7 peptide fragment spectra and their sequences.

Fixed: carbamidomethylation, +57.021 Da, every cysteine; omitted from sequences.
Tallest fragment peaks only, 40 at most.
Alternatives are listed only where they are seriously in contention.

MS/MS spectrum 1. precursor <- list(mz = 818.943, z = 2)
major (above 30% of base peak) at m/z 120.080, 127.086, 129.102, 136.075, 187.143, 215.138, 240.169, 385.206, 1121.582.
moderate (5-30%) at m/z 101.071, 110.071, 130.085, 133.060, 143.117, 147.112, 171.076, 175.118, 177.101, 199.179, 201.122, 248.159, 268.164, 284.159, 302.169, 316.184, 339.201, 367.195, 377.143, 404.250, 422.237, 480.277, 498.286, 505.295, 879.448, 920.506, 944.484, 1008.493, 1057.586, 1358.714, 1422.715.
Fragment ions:
a2: 187.143
b2: 215.138
y10: 1121.582
y1-H2O: 129.102
b4-H2O: 385.206
y9: 1008.493
y2: 248.159
y10-CH4SO: 1057.586
y5: 505.295
y4: 404.250
y1: 147.112
b3: 316.184
y8: 879.448
int ITS-H2O: 284.159
b5-H2O: 498.286
int ITS: 302.169
int SI: 201.122
y1-NH3: 130.085
Match: TITSIIENM[+15.9949]ITGVTK
Conf.: 0.99
Close rivals: nothing close

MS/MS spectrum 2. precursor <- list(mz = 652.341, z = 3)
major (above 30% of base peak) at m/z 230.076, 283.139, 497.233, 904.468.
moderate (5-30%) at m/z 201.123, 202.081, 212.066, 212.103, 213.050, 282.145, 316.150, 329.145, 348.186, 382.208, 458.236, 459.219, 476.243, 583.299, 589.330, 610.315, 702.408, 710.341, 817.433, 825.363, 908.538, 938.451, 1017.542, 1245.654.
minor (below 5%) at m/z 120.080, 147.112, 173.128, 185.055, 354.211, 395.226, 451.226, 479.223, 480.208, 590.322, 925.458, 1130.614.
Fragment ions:
b2: 230.076
int PNAVD: 497.233
y8: 904.468
int PNA: 283.139
y5: 589.330
y3: 348.186
int PN: 212.103
y4: 476.243
int PNAVDI: 610.315
y9: 1017.542
a2: 202.081
y4-NH3: 459.219
b3: 329.145
y6: 702.408
y7: 817.433
y11: 1245.654
int LS: 201.123
int LSD: 316.150
b2-H2O: 212.066
b2-NH3: 213.050
y4-H2O: 458.236
int VPNA: 382.208
b9: 938.451
b8: 825.363
b7: 710.341
int LS-CO: 173.128
y1: 147.112
y10: 1130.614
Match: DNVPNAVDILSDILQNSK
Conf.: 0.98
Close rivals: nothing close

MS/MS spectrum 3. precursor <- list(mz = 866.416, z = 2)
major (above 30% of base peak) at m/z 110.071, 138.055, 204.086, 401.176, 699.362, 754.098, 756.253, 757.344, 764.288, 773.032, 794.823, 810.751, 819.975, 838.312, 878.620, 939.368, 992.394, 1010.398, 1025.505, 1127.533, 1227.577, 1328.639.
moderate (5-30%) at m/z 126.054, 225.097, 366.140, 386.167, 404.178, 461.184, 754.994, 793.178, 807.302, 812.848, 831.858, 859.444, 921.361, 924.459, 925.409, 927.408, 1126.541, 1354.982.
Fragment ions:
y12: 1227.577
y10: 1025.505
y13: 1328.639
y11: 1126.541
y9: 924.459
b4: 404.178
b4-H2O: 386.167
Match: STNTTTTTNTTTATTSK
Conf.: 0.90
Close rivals: nothing close

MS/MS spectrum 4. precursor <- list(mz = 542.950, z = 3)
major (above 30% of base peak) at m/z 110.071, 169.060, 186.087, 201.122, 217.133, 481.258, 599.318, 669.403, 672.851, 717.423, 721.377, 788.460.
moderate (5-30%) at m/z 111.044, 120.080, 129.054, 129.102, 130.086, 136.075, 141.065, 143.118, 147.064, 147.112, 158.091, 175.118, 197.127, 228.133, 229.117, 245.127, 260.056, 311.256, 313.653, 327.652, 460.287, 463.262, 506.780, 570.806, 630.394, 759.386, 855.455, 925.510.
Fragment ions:
y13++: 599.318
y14++: 672.851
y15++: 721.377
y7: 717.423
y8: 788.460
y15+++: 481.258
b2: 186.087
imm. H: 110.071
b2-NH3: 169.060
imm. F: 120.080
y1: 175.118
y9++: 463.262
y6: 630.394
y2-NH3: 245.127
y4: 460.287
y10++: 506.780
y12++: 570.806
a2: 158.091
y9: 925.510
Match: ANPFGGASHASGIVVSR
Conf.: 0.99
Close rivals: nothing close

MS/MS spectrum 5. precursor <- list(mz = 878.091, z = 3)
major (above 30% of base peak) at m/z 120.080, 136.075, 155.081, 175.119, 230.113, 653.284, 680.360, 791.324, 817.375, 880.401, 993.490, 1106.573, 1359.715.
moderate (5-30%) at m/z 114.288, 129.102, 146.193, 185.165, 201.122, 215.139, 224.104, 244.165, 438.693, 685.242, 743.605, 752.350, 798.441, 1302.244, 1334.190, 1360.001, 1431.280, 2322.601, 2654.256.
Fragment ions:
y7: 880.401
y8: 993.490
y9: 1106.573
y12: 1359.715
y5: 653.284
imm. F: 120.080
y1: 175.119
y12++: 680.360
imm. Y: 136.075
b2: 230.113
int PG: 155.081
y6: 752.350
Match: TQTFSTYSDNQPGVLIQVYEGER
Conf.: 0.90
Close rivals: nothing close

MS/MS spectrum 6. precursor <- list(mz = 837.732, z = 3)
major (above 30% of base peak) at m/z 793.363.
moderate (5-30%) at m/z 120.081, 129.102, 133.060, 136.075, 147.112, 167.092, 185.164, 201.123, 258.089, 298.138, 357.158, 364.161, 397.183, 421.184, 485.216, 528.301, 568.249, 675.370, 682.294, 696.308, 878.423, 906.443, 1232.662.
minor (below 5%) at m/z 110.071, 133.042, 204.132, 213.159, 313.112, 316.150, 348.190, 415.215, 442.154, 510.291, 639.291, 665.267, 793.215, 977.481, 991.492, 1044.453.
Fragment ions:
y8: 793.363
imm. F: 120.081
y8++: 397.183
b6: 675.370
int PCVQ: 485.216
y4: 421.184
y5: 568.249
int PCV: 357.158
y7: 696.308
y1-H2O: 129.102
a2: 185.164
int PC: 258.089
y1: 147.112
int LDS-H2O: 298.138
int SL: 201.123
y9: 906.443
b5: 528.301
y3: 364.161
y2: 204.132
b2: 213.159
int LDS: 316.150
b4: 415.215
b5-H2O: 510.291
y6: 639.291
imm. C(cam): 133.042
y10: 977.481
int SLF: 348.190
Match: VLDSLFPCVQGGTCAIPGAFGCGK
Conf.: 0.99
Close rivals: nothing close

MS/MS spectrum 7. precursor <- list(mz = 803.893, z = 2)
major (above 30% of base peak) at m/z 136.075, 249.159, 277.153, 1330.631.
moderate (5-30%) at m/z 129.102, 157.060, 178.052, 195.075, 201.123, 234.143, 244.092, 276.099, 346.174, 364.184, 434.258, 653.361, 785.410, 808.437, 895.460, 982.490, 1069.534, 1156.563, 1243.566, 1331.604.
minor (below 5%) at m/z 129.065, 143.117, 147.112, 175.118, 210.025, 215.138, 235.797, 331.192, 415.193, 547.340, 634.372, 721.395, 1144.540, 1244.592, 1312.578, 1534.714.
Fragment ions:
a2: 249.159
imm. Y: 136.075
y14: 1330.631
b2: 277.153
y11: 1069.534
y12: 1156.563
y10: 982.490
y9: 895.460
y4: 434.258
y2: 234.143
b3: 364.184
y1-H2O: 129.102
int LS: 201.123
y8: 808.437
b3-H2O: 346.174
y6: 634.372
y5: 547.340
y7: 721.395
y1: 147.112
Match: YLSSSSSSSSSLSLSK
Conf.: 0.99
Close rivals: nothing close

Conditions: Species listed for the study: Dictyostelium discoideum and Salmonella enterica subsp. enterica serovar Typhimurium str. 14028S. Vacuole-enriched fractions run on NuPAGE 4-12% gel, each lane cut into 10 slices, reduced, alkylated, in-gel trypsin digestion, C18 desalting; nano-LC (EASY-nLC 1000, 15 cm C18, 30 min gradient) on Q Exactive Plus, DDA top-10 HCD. Digestion was done with trypsin. For these spectra the fragmentation method was HCD.